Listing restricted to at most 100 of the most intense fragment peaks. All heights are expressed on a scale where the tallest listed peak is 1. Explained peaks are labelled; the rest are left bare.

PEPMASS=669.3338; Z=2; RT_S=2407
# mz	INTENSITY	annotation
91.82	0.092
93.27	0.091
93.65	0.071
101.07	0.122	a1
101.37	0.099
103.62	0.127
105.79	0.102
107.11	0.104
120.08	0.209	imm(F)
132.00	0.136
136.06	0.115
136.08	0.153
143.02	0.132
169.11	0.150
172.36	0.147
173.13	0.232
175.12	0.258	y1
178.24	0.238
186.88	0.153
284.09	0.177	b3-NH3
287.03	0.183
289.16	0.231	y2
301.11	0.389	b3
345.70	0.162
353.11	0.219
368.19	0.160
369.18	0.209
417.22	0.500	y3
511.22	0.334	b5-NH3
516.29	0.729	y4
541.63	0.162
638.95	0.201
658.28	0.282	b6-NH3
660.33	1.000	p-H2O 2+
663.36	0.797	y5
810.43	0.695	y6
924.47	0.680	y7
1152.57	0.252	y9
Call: QGDLNFFVQNR
Reliability: 99%
Alternative assignments: none found
PTMs: none
Chemical formula: C59H88N18O18
Mass error: +0.5 ppm
Share of listed intensity explained: 66%
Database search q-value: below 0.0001
Precursor neutral mass: 1336.653 Da
Order not fixed by the main ion series: Q1-G2

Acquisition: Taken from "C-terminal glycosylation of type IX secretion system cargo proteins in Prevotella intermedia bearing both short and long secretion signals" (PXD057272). Source organism: Prevotella intermedia ATCC 25611 = DSM 20706. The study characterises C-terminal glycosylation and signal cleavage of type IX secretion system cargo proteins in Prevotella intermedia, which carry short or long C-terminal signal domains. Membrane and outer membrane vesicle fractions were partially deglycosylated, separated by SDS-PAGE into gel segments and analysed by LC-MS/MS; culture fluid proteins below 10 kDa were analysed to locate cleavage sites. Proteolysis was carried out with trypsin. The instrument in this experiment was Orbitrap Fusion Lumos.